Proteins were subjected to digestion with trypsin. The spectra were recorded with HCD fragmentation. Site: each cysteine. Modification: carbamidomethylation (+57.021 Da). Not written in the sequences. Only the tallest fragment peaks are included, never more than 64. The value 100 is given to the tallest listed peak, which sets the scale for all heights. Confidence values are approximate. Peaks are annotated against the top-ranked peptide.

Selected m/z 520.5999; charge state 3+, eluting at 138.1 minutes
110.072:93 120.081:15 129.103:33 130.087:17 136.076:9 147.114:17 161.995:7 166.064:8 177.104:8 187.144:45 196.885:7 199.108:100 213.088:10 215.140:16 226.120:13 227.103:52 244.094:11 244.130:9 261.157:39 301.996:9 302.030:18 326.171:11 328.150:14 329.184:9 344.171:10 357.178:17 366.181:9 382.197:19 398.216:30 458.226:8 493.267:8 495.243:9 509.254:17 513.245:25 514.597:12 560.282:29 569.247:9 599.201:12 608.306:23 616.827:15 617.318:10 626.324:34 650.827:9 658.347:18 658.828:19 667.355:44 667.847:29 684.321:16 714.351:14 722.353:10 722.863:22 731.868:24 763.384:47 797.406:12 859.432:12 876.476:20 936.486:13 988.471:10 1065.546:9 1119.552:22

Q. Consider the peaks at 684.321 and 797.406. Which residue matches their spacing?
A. The step is 113.085; leucine or isoleucine (L/I) has residue mass 113.084 and matches it.

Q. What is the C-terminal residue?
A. Lysine, written K.

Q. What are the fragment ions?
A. 147.114 y(1); 261.157 y(2); 398.216 y(3); 513.245 y(4); 626.324 y(5); 763.384 y(6); 382.197 y(6)^2; 876.476 y(7); 1119.552 y(9); 560.282 y(9)^2; 616.827 y(10)^2; 667.355 y(11)^2; 731.868 y(12)^2; 227.103 b(2); 328.150 b(3); 684.321 b(6); 797.406 b(7); 129.103 y(1)-18; 130.087 y(1)-17; 244.130 y(2)-17; 608.306 y(5)-18; 859.432 y(7)-17; 988.471 y(8)-17; 658.347 y(11)-18^2; 658.828 y(11)-17^2; 722.863 y(12)-18^2; 199.108 a(2); 514.597 prec-18^3; 187.144 internal TL-28; 215.140 internal TL; 244.094 internal NE; 329.184 internal TLN; 357.178 internal LNE; 366.181 internal HLD; 458.226 internal ETLN; 110.072 imm. H

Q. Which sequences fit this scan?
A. PETLNELHLDHNK
Match probability: 99%

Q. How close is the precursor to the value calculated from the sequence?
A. Calculation gives m/z 520.5986, hence an error of +2.5 ppm.

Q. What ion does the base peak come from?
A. The peak at m/z 199.108 belongs to a(2), i.e. the first 2 residues (PE), charge 1+, minus CO.

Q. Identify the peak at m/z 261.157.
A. At m/z 261.157 the ion is y(2), which denotes the last 2 residues (NK), charge 1+.